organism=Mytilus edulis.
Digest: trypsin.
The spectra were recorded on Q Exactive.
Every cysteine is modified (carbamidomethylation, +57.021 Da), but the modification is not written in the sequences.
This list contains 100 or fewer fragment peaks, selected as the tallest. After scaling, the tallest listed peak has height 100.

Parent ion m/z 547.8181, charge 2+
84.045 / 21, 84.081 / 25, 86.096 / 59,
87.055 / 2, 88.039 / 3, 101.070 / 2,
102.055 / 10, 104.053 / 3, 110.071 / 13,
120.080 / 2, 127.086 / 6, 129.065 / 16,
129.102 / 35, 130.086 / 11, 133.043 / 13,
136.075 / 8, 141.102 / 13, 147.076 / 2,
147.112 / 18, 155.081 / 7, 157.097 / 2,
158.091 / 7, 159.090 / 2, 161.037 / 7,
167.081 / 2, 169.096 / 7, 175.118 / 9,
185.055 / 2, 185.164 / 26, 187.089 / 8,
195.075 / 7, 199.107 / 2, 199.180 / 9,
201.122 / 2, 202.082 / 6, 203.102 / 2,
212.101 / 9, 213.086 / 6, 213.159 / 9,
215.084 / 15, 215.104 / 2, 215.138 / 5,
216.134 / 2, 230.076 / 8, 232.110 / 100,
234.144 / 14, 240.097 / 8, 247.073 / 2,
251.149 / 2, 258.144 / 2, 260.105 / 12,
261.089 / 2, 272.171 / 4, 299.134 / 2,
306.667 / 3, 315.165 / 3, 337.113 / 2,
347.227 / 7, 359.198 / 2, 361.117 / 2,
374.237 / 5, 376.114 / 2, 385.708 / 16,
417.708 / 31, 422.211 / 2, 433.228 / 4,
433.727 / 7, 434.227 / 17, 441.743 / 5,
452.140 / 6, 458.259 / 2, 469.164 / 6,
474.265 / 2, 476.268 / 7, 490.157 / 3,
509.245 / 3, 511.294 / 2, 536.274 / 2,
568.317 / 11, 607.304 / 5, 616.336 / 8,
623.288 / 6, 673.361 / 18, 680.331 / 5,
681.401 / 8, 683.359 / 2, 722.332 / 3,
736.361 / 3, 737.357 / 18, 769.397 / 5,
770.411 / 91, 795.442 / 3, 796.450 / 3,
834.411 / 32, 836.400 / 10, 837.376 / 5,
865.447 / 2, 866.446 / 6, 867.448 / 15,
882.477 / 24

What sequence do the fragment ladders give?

The precursor appears at m/z 547.8181 with charge 2+; its neutral mass is 1093.622 Da.

The y series goes from the C-terminus, and its starting value is water plus a proton (19.018):
y1 147.112: +128.094 = K
y3 374.237: +227.125 = possibly A + R, or L/I + N, or Q + V (order not shown)
y4 511.294: +137.057 = H
y5 568.317: +57.023 = G
y6 681.401: +113.084 = L/I
y7 795.442: +114.041 = N
y8 882.477: +87.035 = S
Last y ion to whole peptide (MH+): 212.15 = possibly L/I + V (order not shown)

The steps fix <gap 212.15>SNLGH<gap 227.125>K, where a mass stands for residues that they leave open. L is written for L/I.

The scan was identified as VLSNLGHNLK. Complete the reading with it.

The gap of 212.15 is VL, calculated 212.152.
The gap of 227.125 is NL, calculated 227.127.
Whole peptide: calculated 1093.624 Da, measured 1093.622.

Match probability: 99%
Labelled peaks:
m/z 84.081: immonium K-NH3
m/z 86.096: immonium L/I
m/z 87.055: immonium N
m/z 110.071: immonium H
m/z 129.102: y_1-H2O
m/z 130.086: y_1-NH3
m/z 147.112: y_1
m/z 185.164: a_2
m/z 213.159: b_2
m/z 315.165: internal-LSN
m/z 374.237: y_3
m/z 422.211: internal-NLGH
m/z 433.228: y_8-NH3++
m/z 441.743: y_8++
m/z 511.294: y_4
m/z 568.317: y_5
m/z 681.401: y_6
m/z 795.442: y_7
m/z 796.450: y_7 M+1
m/z 865.447: y_8-NH3
m/z 882.477: y_8